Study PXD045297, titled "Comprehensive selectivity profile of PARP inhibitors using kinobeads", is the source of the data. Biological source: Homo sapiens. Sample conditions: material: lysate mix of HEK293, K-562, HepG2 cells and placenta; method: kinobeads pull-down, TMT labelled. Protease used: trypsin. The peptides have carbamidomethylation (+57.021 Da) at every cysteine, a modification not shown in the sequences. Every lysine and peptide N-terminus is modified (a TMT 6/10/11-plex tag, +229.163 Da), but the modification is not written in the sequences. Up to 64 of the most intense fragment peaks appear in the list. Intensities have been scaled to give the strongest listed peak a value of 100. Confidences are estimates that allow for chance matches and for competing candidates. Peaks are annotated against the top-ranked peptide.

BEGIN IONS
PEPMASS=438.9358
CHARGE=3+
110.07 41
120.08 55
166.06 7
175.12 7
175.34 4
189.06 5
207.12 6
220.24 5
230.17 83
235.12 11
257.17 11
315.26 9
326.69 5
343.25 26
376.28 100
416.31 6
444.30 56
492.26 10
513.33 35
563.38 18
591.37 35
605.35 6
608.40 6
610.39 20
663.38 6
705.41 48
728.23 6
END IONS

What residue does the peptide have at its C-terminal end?
Lysine, K.

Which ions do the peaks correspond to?
376.28 [y1 +K] | 513.33 [y2 +H] | 257.17 [y2++] | 610.39 [y3 +P] | 343.25 [b1 +L] | 444.30 [b2 +T] | 591.37 [b3 +F] | 705.41 [b4 +N] | 315.26 [a1] | 563.38 [a3] | 207.12 [int PH-CO] | 235.12 [int PH] | 110.07 [H immonium] | 120.08 [F immonium] | 230.17 [cleaved tag]

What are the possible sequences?
LTFNPHK
Estimated confidence: very strong, 99%
Next best: -

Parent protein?
Cyclin-dependent kinase 4 (CDK4, P11802), residues 276 to 282 (shared; other genes: 1).